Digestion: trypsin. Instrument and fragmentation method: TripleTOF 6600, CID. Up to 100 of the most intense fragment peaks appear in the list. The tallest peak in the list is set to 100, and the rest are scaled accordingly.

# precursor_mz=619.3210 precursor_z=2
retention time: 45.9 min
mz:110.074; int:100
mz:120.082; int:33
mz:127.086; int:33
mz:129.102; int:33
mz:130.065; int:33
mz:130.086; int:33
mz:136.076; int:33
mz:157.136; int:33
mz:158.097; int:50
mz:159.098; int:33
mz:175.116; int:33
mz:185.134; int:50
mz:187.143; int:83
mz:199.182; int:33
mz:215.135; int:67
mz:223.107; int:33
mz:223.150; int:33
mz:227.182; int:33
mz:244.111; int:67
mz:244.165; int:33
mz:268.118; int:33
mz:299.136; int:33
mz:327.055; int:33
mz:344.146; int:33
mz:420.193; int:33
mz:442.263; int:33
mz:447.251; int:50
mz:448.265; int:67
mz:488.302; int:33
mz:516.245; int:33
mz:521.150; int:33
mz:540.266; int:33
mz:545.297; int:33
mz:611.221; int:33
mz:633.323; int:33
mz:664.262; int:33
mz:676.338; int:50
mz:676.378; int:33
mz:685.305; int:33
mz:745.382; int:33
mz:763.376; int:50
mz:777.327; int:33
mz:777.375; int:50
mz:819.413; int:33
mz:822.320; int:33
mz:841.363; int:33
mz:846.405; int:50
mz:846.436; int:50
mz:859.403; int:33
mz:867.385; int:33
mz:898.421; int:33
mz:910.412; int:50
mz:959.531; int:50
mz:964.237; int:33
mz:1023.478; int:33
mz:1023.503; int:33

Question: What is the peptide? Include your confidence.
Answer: TLLM[+15.9949]SMGEALR
Estimated confidence: 0.99

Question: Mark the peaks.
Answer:
175.116  y1
488.302  y4
545.297  y5
676.338  y6
763.376  y7
910.412  y8
1023.503  y9
215.135  b2
158.097  y1-NH3
745.382  y7-H2O
846.405  y8-CH4SO
187.143  a2

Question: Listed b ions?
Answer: b2.

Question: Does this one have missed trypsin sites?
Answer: No missed sites.